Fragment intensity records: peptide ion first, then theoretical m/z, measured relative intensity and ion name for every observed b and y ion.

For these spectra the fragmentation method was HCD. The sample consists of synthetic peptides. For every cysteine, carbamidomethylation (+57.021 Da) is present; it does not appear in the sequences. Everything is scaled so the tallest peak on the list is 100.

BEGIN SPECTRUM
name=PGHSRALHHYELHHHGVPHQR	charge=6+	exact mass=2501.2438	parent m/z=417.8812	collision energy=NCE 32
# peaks
155.081: 13 = b2
175.119: 28 = y1
220.622: 17 = y3 2+
268.140: 6 = b5 2+
269.148: 67 = y4 2+
277.484: 26 = y7 3+
303.178: 69 = y2
323.171: 25 = y8 3+
360.201: 7 = b7 2+
415.723: 42 = y7 2+
428.730: 19 = b8 2+
429.211: 23 = b11 3+
440.236: 55 = y3
497.260: 13 = b9 2+
535.274: 8 = b5
537.289: 100 = y4
552.782: 8 = y9 2+
578.792: 16 = b10 2+
595.293: 12 = y14 3+
606.311: 7 = b6
643.313: 32 = b11 2+
693.379: 34 = y6
699.855: 14 = b12 2+
719.395: 19 = b7
830.438: 13 = y7
856.454: 16 = b8
END SPECTRUM

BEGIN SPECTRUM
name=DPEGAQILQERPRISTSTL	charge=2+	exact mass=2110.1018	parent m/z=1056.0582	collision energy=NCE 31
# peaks
213.087: 1 = b2
233.150: 1 = y2
342.130: 1 = b3
399.151: 1 = b4
470.188: 1 = b5
515.804: 1 = y9 2+
598.247: 1 = b6
700.896: 1 = y12 2+
711.331: 1 = b7
745.889: 1 = b13 2+
757.438: 1 = y13 2+
802.431: 1 = b14 2+
821.468: 1 = y14 2+
824.415: 1 = b8
845.947: 1 = b15 2+
856.986: 1 = y15 2+
874.499: 2 = y8
885.497: 7 = y16 2+
896.471: 1 = b16 2+
939.987: 1 = b17 2+
950.018: 2 = y17 2+
952.473: 1 = b9
990.511: 2 = b18 2+
998.545: 100 = y18 2+
1030.600: 1 = y9
1081.516: 1 = b10
1237.617: 1 = b11
1287.702: 1 = y11
END SPECTRUM

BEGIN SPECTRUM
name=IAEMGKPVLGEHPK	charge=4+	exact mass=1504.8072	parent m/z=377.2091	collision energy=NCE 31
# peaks
147.113: 9 = y1
185.128: 20 = b2
191.116: 2 = y3 2+
244.166: 52 = y2
284.148: 3 = y5 2+
292.836: 6 = y8 3+
314.171: 6 = b3
340.690: 6 = y6 2+
381.224: 18 = y3
390.224: 1 = y7 2+
438.751: 30 = y8 2+
502.798: 7 = y9 2+
510.267: 6 = y4
531.309: 9 = y10 2+
567.289: 82 = y5
596.829: 23 = y11 2+
661.350: 8 = y12 2+
680.373: 59 = y6
779.441: 14 = y7
876.494: 100 = y8
1061.610: 4 = y10
END SPECTRUM

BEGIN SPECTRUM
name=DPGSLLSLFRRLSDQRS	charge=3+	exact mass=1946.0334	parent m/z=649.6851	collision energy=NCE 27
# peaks
106.050: 1 = y1
213.087: 2 = b2
270.108: 1 = b3
357.140: 2 = b4
390.210: 100 = y3
431.230: 1 = y7 2+
470.225: 1 = b5
583.309: 1 = b6
621.851: 5 = b11 2+
639.357: 3 = y10 2+
682.873: 1 = y11 2+
721.909: 33 = b13 2+
779.423: 93 = b14 2+
839.473: 1 = y14 2+
843.452: 1 = b15 2+
867.984: 2 = y15 2+
END SPECTRUM

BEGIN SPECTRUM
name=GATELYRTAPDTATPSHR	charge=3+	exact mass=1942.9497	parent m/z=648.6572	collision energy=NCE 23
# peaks
129.066: 5 = b2
175.119: 2 = y1
230.114: 11 = b3
248.635: 23 = y4 2+
299.159: 15 = y5 2+
312.178: 2 = y2
334.677: 4 = y6 2+
359.156: 9 = b4
385.201: 17 = y7 2+
396.206: 2 = b7 2+
399.210: 2 = y3
446.730: 9 = b8 2+
472.240: 13 = b5
482.248: 37 = b9 2+
491.241: 100 = y9 2+
496.263: 98 = y4
526.760: 2 = y10 2+
530.775: 2 = b10 2+
588.288: 2 = b11 2+
597.310: 45 = y5
635.304: 2 = b6
638.812: 20 = b12 2+
655.334: 19 = y12 2+
668.347: 19 = y6
674.331: 23 = b13 2+
724.854: 27 = b14 2+
736.866: 66 = y13 2+
769.395: 13 = y7
791.405: 6 = b7
793.408: 46 = y14 2+
884.422: 10 = y8
885.426: 4 = b17 2+
892.452: 9 = b8
908.453: 18 = y16 2+
963.489: 78 = b9
981.475: 52 = y9
1175.569: 11 = b11
1276.617: 2 = b12
1347.654: 4 = b13
1448.702: 2 = b14
END SPECTRUM

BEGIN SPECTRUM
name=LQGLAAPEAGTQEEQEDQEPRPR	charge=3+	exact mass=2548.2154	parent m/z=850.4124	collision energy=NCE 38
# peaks
175.119: 11 = y1
242.150: 100 = b2
263.166: 7 = y4 2+
272.172: 28 = y2
299.171: 88 = b3
391.717: 6 = y6 2+
412.255: 2 = b4
428.273: 2 = y3
449.230: 2 = y7 2+
483.293: 11 = b5
525.326: 76 = y4
577.781: 5 = y9 2+
642.302: 3 = y10 2+
654.368: 2 = y5
706.824: 3 = y11 2+
770.853: 2 = y12 2+
782.427: 54 = y6
821.377: 5 = y13 2+
849.888: 8 = y14 2+
885.406: 29 = y15 2+
897.454: 8 = y7
949.927: 8 = y16 2+
998.454: 60 = y17 2+
1026.496: 5 = y8
1033.972: 17 = y18 2+
1069.491: 22 = y19 2+
1126.033: 2 = y20 2+
1154.544: 31 = y21 2+
1154.555: 31 = y9
1283.597: 5 = y10
1412.640: 3 = y11
END SPECTRUM

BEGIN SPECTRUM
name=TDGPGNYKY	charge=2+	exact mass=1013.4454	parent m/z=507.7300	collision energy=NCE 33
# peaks
182.081: 30 = y1
217.082: 70 = b2
274.103: 18 = b3
310.176: 25 = y2
371.182: 41 = y6 2+
399.693: 18 = y7 2+
473.239: 12 = y3
542.221: 3 = b6
644.304: 30 = y5
705.284: 4 = b7
741.357: 32 = y6
798.378: 100 = y7
833.379: 1 = b8
913.405: 27 = y8
END SPECTRUM

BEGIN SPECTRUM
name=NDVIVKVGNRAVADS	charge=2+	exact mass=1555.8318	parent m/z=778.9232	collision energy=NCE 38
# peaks
106.050: 1 = y1
221.077: 1 = y2
230.077: 69 = b2
292.114: 1 = y3
329.146: 100 = b3
442.230: 12 = b4
508.778: 3 = y10 2+
541.298: 2 = b5
558.312: 1 = y11 2+
583.836: 1 = b11 2+
618.321: 2 = y6
732.363: 3 = y7
768.461: 3 = b7
789.385: 21 = y8
888.453: 27 = y9
1016.548: 31 = y10
1115.617: 27 = y11
1228.701: 12 = y12
1327.769: 1 = y13
END SPECTRUM

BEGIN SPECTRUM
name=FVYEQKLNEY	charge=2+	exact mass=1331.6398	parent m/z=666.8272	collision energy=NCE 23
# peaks
182.081: 10 = y1
247.144: 50 = b2
311.124: 5 = y2
410.207: 10 = b3
425.167: 5 = y3
511.769: 2 = b8 2+
538.251: 2 = y4
539.250: 7 = b4
543.759: 33 = y8 2+
576.290: 19 = b9 2+
593.293: 3 = y9 2+
666.346: 13 = y5
794.404: 16 = y6
795.404: 6 = b6
908.488: 8 = b7
923.447: 23 = y7
1022.531: 12 = b8
1086.510: 100 = y8
1151.573: 9 = b9
1185.579: 4 = y9
END SPECTRUM

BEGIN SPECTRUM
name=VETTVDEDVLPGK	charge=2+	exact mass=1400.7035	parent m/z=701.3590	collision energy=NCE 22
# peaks
147.113: 8 = y1
204.134: 6 = y2
229.118: 42 = b2
301.187: 100 = y3
330.166: 11 = b3
414.271: 18 = y4
431.214: 5 = b4
486.256: 2 = y9 2+
513.340: 3 = y5
530.282: 11 = b5
587.304: 21 = y11 2+
628.366: 5 = y6
645.309: 5 = b6
651.825: 7 = y12 2+
757.409: 8 = y7
872.436: 44 = y8
889.379: 6 = b8
971.504: 21 = y9
988.447: 8 = b9
1072.552: 15 = y10
1101.531: 14 = b10
1173.600: 36 = y11
END SPECTRUM

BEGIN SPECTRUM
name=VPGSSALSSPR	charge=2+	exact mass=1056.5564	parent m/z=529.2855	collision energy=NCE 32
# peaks
175.119: 9 = y1
197.128: 8 = b2
254.150: 3 = b3
272.172: 5 = y2
280.164: 1 = y5 2+
341.182: 2 = b4
359.198: 2 = y7 2+
359.204: 2 = y3
446.236: 14 = y4
479.751: 100 = y10 2+
499.251: 1 = b6
559.320: 9 = y5
630.357: 7 = y6
717.389: 8 = y7
804.421: 10 = y8
861.442: 29 = y9
958.495: 6 = y10
END SPECTRUM

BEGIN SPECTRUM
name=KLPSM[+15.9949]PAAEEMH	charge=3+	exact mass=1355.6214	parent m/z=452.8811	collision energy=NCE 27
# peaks
156.077: 100 = y1
213.639: 2 = b4 2+
242.186: 3 = b2
287.117: 5 = y2
287.157: 6 = b5 2+
335.683: 7 = b6 2+
371.202: 6 = b7 2+
392.668: 10 = y7 2+
426.271: 4 = b4
545.202: 3 = y4
558.228: 5 = y10 2+
573.307: 27 = b5
616.240: 25 = y5
670.359: 10 = b6
687.277: 4 = y6
784.329: 12 = y7
END SPECTRUM